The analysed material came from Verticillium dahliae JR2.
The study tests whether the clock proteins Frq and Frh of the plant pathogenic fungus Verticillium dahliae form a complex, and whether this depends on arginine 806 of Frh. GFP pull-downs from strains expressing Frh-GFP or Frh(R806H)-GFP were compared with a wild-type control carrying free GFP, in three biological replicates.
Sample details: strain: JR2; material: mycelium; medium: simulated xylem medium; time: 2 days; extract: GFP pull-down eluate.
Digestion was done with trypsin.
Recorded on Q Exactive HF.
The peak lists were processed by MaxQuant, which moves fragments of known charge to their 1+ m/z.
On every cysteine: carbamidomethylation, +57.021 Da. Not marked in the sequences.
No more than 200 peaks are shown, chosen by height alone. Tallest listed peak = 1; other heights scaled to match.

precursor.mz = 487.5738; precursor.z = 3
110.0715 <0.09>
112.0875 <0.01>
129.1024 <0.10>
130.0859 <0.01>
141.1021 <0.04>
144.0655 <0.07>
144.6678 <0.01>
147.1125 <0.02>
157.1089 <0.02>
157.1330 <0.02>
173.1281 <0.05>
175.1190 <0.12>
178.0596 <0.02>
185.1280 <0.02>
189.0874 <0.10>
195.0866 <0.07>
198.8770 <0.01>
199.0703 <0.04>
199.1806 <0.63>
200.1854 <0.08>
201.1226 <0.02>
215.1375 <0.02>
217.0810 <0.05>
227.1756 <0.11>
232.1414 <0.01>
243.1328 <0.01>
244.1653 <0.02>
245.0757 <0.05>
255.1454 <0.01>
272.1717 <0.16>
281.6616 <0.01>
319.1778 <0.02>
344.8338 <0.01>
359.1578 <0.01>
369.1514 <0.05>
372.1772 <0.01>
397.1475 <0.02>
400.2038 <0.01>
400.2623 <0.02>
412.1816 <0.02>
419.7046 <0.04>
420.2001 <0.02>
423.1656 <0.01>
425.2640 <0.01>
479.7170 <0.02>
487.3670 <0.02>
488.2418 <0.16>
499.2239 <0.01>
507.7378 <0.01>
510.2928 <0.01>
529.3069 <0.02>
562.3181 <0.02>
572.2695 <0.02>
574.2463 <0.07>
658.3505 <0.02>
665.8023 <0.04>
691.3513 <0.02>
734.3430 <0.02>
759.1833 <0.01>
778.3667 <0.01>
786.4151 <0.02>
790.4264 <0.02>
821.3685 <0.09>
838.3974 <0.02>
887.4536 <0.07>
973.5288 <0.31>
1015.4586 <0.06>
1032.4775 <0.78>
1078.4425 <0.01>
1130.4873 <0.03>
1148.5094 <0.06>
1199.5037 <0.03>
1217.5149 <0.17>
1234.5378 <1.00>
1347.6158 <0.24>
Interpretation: LLSDGHSCYRPR (firm)
Mods: only the fixed ones; Molecular formula: C61H97N21O19S; Error: +0.4 ppm; Share of listed intensity explained: 69%; Protein's organism: Verticillium dahliae; Termini: one end was not made by the enzyme; Residues the ladder does not order: S3-D4, G5-H6, S7-R10
Matched peaks: 110.07 [Imm-H], 112.09 [Imm-R-NH3], 157.11 [y(1)-H2O], 173.13 [int LS-CO], 175.12 [y(1)], 195.09 [int GH], 199.18 [a(2)], 200.19 [a(2) iso1], 201.12 [int LS], 227.18 [b(2)], 255.15 [y(2)-NH3], 272.17 [y(2)], 397.15 [int SDGH], 412.18 [y(10)^3+], 419.70 [y(6)^2+], 479.72 [y(7)-NH3^2+], 507.74 [y(8)-H2O^2+], 665.80 [y(11)-NH3^2+], 734.34 [y(5)-NH3], 821.37 [y(6)-NH3], 838.40 [y(6)], 1015.46 [y(8)-NH3], 1032.48 [y(8)], 1130.49 [y(9)-NH3], 1217.51 [y(10)-NH3], 1234.54 [y(10)], 1347.62 [y(11)]